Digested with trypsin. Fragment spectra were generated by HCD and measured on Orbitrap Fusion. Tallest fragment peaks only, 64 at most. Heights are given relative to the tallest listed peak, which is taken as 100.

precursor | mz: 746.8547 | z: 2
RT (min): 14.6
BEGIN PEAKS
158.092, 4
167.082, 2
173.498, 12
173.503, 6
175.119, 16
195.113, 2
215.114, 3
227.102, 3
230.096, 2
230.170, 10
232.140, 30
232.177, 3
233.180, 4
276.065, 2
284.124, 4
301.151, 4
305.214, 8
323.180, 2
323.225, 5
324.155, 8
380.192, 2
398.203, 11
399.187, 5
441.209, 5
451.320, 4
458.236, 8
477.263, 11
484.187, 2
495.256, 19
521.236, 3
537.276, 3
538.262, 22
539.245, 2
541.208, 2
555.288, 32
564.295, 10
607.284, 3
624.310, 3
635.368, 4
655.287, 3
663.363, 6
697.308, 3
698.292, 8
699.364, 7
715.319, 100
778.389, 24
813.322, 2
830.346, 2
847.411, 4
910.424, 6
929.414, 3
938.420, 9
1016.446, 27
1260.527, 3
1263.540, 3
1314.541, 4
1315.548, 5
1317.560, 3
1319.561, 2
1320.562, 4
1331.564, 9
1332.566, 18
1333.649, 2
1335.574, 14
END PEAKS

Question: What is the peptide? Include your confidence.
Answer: (+304.21)-GDSVDC(+57.02)PPEGR (confident)

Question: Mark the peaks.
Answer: 175.119 is y1, 232.140 is y2, 458.236 is y4, 555.288 is y5, 715.319 is y6, 830.346 is y7, 929.414 is y8, 1016.446 is y9, 477.263 is b2, 564.295 is b3, 663.363 is b4, 778.389 is b5, 938.420 is b6, 158.092 is y1-NH3, 215.114 is y2-NH3, 441.209 is y4-NH3, 537.276 is y5-H2O, 538.262 is y5-NH3, 697.308 is y6-H2O, 698.292 is y6-NH3, 813.322 is y7-NH3, 635.368 is a4, 910.424 is a6, 195.113 is PP internal, 227.102 is PE internal, 276.065 is DC(+57.02) internal, 284.124 is PEG internal, 324.155 is PPE internal, 484.187 is C(+57.02)PPE internal, 305.214 is cleaved tag

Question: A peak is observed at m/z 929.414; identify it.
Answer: m/z 929.414 is identified as y8, representing the last 8 residues (VDCPPEGR), charge 1+.

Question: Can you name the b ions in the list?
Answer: b2, b3, b4, b5 and b6.

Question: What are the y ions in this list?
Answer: y1, y2, y4, y5, y6, y7, y8 and y9.

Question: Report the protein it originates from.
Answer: CACN subunit beta associated regulatory protein (Cbarp, F1MAS1), residues 610 to 620.